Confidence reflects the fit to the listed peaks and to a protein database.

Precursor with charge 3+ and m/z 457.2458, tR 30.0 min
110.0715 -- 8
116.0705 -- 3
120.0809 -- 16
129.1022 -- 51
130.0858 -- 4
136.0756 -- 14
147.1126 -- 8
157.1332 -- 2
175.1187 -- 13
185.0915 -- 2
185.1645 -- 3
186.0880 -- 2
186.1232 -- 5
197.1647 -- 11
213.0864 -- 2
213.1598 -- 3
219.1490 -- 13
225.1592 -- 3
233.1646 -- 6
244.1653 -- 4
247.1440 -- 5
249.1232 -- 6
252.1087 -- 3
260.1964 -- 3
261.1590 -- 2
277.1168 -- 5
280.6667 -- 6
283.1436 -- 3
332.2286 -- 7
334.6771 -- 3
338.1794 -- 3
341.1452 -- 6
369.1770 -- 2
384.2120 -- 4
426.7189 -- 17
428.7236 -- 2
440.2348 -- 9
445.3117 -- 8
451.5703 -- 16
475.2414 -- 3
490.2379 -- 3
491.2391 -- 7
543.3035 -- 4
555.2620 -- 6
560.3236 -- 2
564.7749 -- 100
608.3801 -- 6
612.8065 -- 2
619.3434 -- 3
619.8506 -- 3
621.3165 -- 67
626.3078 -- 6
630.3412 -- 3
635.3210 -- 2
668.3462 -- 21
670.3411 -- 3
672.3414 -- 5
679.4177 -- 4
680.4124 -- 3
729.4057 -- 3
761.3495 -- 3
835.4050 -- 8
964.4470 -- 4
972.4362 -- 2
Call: KIFEYETQRR (confidence 99%)
Modifications: none
Chemical formula: C61H96N18O18
Protein match: Emerin (EMD, P50402)
Order not shown by the fragments: Y5-E6, T7-R9
Annotation:
120.0809 imm. F
136.0756 imm. Y
175.1187 y1
186.1232 b3-18^2
225.1592 b2-17
233.1646 internal IF-28
249.1232 internal FE-28
261.1590 internal IF
277.1168 internal FE
280.6667 y4^2
426.7189 y6^2
451.5703 prec-17^3
491.2391 y7^2
543.3035 y4-17
560.3236 y4
564.7749 y8^2
612.8065 y9-17^2
621.3165 y9^2
672.3414 y5-17
835.4050 y6-17
964.4470 y7-17

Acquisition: organism=Homo sapiens. Proteolysis was carried out with trypsin. MS2 fragmentation method: HCD.